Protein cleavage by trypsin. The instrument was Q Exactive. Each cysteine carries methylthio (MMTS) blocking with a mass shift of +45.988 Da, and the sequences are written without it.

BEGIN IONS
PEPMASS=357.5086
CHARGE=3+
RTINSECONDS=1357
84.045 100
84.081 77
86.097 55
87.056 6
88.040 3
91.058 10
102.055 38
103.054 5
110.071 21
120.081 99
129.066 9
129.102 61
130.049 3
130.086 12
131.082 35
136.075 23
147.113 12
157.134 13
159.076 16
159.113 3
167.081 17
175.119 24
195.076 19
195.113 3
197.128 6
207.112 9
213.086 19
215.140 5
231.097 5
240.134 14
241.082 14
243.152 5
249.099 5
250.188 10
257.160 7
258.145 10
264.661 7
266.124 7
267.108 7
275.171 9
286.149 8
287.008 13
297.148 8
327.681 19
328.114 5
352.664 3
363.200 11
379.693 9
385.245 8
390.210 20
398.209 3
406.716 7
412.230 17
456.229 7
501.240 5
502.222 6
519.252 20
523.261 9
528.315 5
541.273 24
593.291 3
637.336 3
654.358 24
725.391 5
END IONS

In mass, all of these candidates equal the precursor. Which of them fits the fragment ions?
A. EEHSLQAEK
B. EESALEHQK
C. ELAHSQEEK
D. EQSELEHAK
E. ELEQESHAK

Answer: B (EESALEHQK). How many b and y ions does each candidate match? 2 for A, 9 for B, 1 for C, 1 for D and 2 for E.

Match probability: 99%
Marked peaks:
imm E-H2O: 84.045
imm K-NH3: 84.081
imm L/I: 86.097
a1: 102.055
imm H: 110.071
y1-H2O: 129.102
y1-NH3: 130.086
y1: 147.113
a2: 231.097
b2-H2O: 241.082
y2-H2O: 257.160
y2-NH3: 258.145
y2: 275.171
y5++: 327.681
b3-H2O: 328.114
y6++: 363.200
y7++: 406.716
y3: 412.230
y4-H2O: 523.261
y4: 541.273
y5-NH3: 637.336
y5: 654.358
y6: 725.391